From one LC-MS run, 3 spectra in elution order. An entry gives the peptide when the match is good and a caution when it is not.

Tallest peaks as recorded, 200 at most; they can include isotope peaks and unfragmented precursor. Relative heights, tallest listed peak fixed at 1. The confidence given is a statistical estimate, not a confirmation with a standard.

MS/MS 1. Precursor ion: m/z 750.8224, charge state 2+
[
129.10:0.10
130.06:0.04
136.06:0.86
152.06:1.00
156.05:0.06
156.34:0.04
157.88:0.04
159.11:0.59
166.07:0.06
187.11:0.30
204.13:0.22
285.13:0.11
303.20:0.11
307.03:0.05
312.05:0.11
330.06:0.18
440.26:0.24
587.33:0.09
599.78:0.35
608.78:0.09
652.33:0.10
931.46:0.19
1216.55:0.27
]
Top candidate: SVESS[Phospho]SGEAFHVGK, 55%; alternatively SVES[Phospho]SSGEAFHVGK, 35%
Too few site-determining ions to place the modification firmly.
What each peak is (top candidate): y1-H2O 129.10, a2 159.11, b2 187.11, y2 204.13, int(FH) 285.13, y3 303.20, y4 440.26, y5 587.33, y12-H3PO4^2+ 608.78, y9 931.46, y12-H3PO4 1216.55

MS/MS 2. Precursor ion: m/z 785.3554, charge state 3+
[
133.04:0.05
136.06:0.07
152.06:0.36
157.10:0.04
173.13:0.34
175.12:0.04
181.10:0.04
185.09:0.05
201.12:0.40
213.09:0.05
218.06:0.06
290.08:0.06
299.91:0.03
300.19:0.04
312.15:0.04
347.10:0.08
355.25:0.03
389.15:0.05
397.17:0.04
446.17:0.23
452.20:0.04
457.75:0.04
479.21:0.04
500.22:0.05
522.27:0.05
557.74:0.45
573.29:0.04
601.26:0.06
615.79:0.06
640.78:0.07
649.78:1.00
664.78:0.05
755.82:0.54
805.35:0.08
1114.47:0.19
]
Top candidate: SLVGC[Carbamidomethyl]EVVPDPSPDHLY[Phospho]SFR, 90%
What each peak is: Imm-C(cam) 133.04, int(VG) 157.10, a2 173.13, y1 175.12, int(PS) 185.09, b2 201.12, int(PD) 213.09, int(GC[Carbamidomethyl]) 218.06, int(C[Carbamidomethyl]E) 290.08, b3 300.19, int(VPD) 312.15, int(GC[Carbamidomethyl]E) 347.10, int(C[Carbamidomethyl]EV) 389.15, int(PDPS) 397.17, int(VGC[Carbamidomethyl]E) 446.17, y8^2+ 557.74, y9^2+ 601.26, y10-H2O^2+ 640.78, y10^2+ 649.78, y12^2+ 755.82, y13^2+ 805.35, y8 1114.47

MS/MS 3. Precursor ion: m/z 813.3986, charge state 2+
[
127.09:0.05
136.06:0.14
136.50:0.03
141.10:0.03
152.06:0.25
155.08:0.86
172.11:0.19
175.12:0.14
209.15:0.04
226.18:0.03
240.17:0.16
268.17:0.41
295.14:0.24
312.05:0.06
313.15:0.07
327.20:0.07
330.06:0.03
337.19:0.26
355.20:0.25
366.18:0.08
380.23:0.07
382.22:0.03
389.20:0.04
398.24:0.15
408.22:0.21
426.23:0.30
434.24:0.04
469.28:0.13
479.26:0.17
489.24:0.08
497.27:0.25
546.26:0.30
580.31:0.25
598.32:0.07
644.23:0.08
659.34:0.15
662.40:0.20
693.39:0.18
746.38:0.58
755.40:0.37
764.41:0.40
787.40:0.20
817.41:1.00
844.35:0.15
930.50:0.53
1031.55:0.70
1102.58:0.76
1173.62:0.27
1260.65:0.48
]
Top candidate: PGLSAATLASLGGTSS[Phospho]R, 45%; alternatively PGLSAATLASLGGTS[Phospho]SR, 35%; alternatively PGLSAATLASLGGT[Phospho]SSR, 20%
Too few site-determining ions to place the modification firmly.
What each peak is (top candidate): a2 127.09, b2 155.08, y1 175.12, a3 240.17, b3 268.17, a4 327.20, b4-H2O 337.19, b4 355.20, a5 398.24, b5-H2O 408.22, b5 426.23, a6 469.28, b6-H2O 479.26, y5-H3PO4 489.24, b6 497.27, y6-H3PO4 546.26, b7-H2O 580.31, b7 598.32, y6 644.23, y7-H3PO4 659.34, b8-H2O 693.39, y8-H3PO4 746.38, p-H3PO4^2+ 764.41, y9-H3PO4 817.41, y8 844.35, y10-H3PO4 930.50, y11-H3PO4 1031.55, y12-H3PO4 1102.58, y13-H3PO4 1173.62, y14-H3PO4 1260.65

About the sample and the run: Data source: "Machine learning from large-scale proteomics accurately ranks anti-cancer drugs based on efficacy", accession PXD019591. Species sampled: Homo sapiens. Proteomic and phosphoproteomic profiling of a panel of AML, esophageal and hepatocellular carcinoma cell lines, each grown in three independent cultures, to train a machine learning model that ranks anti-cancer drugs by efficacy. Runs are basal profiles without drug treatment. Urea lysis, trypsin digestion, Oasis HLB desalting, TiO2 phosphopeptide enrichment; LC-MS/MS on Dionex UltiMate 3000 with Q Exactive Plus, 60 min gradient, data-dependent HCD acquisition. Recorded for this sample: material: cancer cell line. Digestion enzyme: trypsin. Data were collected on Q Exactive Plus.